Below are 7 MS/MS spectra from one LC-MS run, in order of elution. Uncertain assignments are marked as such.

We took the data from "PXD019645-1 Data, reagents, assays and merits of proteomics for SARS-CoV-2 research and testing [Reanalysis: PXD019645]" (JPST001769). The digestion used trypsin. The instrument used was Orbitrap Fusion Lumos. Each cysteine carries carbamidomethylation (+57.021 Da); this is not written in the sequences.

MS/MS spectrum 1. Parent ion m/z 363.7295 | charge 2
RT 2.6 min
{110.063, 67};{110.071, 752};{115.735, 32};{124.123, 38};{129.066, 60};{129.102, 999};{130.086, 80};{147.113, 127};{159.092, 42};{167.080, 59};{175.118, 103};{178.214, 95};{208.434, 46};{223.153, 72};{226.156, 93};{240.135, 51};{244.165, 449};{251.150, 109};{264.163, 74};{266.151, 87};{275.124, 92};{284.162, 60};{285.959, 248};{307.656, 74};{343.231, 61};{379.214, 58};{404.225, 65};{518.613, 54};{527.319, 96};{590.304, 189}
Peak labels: {"147.113": "y1 +K", "244.165": "y2 +P", "343.231": "y3 +V", "527.319": "y5 +SP", "264.163": "y5^2", "129.102": "y1-H2O", "130.086": "y1-NH3", "226.156": "y2-H2O", "266.151": "SPV-H2O internal", "284.162": "SPV internal"}
Top candidate: AKSPVPK
Conf.: 0.80

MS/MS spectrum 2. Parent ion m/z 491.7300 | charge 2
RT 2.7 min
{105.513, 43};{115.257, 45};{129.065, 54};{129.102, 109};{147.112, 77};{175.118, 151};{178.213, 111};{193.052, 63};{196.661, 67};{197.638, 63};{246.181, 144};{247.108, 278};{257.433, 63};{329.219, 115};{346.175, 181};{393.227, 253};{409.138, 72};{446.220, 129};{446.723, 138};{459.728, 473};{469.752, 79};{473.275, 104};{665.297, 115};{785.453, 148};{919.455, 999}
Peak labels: no assignments
Top candidate: unassigned

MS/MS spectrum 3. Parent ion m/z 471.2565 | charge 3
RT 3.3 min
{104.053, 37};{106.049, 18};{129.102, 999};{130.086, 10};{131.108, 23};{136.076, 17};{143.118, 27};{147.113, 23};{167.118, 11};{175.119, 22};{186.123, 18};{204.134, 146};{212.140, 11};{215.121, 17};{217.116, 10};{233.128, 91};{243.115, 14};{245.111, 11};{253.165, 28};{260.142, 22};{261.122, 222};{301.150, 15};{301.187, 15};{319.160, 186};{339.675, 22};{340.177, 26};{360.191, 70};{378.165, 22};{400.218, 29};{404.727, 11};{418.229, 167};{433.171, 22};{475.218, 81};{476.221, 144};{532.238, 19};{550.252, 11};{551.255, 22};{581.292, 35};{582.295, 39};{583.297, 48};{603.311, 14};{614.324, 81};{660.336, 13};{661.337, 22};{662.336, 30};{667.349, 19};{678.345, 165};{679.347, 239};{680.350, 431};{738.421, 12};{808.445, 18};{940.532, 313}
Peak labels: no assignments
Top candidate: no peptide assigned

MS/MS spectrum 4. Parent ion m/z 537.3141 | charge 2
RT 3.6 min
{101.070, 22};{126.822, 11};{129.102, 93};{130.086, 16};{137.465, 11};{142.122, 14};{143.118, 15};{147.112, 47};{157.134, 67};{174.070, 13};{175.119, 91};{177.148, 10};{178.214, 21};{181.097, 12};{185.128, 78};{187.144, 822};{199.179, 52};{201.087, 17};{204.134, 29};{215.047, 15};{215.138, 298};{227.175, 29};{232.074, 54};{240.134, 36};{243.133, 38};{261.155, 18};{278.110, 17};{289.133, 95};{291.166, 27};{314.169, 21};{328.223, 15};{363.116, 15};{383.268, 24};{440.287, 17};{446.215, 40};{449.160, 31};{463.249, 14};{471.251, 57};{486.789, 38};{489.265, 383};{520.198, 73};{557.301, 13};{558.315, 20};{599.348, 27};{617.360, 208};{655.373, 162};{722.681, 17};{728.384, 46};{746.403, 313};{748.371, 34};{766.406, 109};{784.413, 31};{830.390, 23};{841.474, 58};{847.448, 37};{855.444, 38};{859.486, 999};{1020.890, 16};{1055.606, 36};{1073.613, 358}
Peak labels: {"175.119": "y1 +R", "617.360": "y5", "746.403": "y6 +E", "859.486": "y7 +L", "486.789": "y8^2 +I", "215.138": "b2 +TI", "328.223": "b3 +L", "599.348": "y5-H2O", "841.474": "y7-H2O", "187.144": "a2", "1073.613": "precursor", "199.179": "IL-CO internal", "227.175": "IL internal", "243.133": "LE internal"}
Top candidate: TILEELVTR
Conf.: 0.80

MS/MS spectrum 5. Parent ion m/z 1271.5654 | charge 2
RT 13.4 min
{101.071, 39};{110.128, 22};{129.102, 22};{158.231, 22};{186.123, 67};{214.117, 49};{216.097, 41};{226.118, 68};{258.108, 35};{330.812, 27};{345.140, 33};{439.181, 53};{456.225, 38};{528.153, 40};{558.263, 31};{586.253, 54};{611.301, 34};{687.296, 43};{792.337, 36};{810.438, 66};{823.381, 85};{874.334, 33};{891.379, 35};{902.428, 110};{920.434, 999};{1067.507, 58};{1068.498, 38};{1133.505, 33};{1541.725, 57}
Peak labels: {"611.301": "y5", "823.381": "y7 +PD", "920.434": "y8 +P", "1067.507": "y9 +F", "874.334": "b8", "129.102": "y1-H2O", "902.428": "y8-H2O", "216.097": "SQ internal", "226.118": "QP internal", "258.108": "QE internal", "345.140": "SQE internal", "439.181": "PPDE internal", "586.253": "PPDEF internal", "687.296": "PPDEFT internal", "101.071": "imm. Q"}
Top candidate: ISQEDGDEQPQFTFPPDEFTSK
Conf.: 0.60

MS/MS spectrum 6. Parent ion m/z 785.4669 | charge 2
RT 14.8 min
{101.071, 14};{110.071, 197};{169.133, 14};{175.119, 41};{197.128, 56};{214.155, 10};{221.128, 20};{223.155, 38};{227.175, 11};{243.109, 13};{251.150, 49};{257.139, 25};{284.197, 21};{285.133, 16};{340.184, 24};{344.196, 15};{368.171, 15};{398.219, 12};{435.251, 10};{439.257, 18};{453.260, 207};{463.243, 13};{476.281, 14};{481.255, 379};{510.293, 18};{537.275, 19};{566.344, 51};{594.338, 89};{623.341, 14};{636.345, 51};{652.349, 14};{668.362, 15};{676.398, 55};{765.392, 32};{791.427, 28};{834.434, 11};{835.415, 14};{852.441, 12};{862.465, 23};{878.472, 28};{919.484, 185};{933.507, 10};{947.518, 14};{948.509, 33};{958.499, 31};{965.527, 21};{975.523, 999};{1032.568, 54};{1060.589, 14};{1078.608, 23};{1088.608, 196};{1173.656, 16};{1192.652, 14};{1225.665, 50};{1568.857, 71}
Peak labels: no assignments
Top candidate: no reliable match

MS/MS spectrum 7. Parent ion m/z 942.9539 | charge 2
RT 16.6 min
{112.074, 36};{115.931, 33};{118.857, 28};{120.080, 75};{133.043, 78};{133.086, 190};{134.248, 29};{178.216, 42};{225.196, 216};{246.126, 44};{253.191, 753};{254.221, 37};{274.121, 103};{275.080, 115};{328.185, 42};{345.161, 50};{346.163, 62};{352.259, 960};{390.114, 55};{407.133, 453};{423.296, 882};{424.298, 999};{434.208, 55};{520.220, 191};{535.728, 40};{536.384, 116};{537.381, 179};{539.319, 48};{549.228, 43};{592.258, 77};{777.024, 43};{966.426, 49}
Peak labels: no assignments
Top candidate: no peptide assigned